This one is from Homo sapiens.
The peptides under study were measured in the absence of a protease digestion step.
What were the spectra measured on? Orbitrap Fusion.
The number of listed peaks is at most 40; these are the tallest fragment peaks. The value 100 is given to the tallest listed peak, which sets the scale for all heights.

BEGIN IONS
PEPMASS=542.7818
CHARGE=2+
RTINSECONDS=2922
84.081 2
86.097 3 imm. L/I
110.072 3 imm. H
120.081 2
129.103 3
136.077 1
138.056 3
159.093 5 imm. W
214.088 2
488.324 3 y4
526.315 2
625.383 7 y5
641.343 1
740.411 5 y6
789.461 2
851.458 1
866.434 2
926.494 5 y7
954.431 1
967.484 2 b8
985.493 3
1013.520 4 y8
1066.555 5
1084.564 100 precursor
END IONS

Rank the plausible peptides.
ASWDHTIRV
Estimated confidence: 0.99
Other candidates: none